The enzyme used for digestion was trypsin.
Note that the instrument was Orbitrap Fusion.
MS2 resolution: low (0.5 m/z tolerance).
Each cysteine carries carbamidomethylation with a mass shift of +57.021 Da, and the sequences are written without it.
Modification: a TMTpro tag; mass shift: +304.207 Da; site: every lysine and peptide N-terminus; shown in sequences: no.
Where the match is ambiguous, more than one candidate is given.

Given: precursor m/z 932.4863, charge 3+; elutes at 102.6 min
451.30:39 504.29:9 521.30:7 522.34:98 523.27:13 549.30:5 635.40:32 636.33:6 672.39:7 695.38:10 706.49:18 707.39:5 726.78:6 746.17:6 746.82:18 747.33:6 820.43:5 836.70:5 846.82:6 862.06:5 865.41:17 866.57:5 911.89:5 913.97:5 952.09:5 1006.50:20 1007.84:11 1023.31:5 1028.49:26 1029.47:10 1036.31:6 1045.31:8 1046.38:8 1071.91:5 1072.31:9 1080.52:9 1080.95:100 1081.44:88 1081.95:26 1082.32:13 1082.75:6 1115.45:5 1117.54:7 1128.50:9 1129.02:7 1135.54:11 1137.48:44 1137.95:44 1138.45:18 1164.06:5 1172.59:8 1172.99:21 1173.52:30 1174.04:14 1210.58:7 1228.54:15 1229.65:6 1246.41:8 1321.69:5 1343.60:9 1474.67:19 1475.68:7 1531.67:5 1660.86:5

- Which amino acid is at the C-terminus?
  That is lysine (K).

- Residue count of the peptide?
  A total of 21 residues.

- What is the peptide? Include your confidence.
  ATFAGLYSLDMGEEGDQAIAK [0.99]

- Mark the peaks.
  y1+ (451.30); y2+ (522.34); y3+ (635.40); y4+ (706.49); y7+ (1006.50); y8+ (1135.54); y10+ (1321.69); y11++ (726.78); b4+ (695.38); b6+ (865.41); b7+ (1028.49); b8+ (1115.45); b9+ (1228.54); b10+ (1343.60); b10++ (672.39); b11+ (1474.67); b12+ (1531.67); b13+ (1660.86); b18++ (1080.95); b19++ (1137.95); b20++ (1173.52); y2-H2O+ (504.29); y8-H2O+ (1117.54); b18-H2O++ (1071.91); b19-H2O++ (1128.50); b20-H2O++ (1164.06); y2+ iso1 (523.27); y3+ iso1 (636.33); y4+ iso1 (707.39); b6+ iso1 (866.57); b7+ iso1 (1029.47); b9+ iso1 (1229.65); b11+ iso1 (1475.68)

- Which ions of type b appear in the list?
  b4, b6, b7, b8, b9, b10, b11, b12, b13, b18, b19 and b20.

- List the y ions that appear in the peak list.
  y1, y2, y3, y4, y7, y8, y10 and y11.

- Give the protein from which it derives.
  Glutathione synthetase (GSS, F7EMC7), residues 333 to 353 (shared; other genes: 1).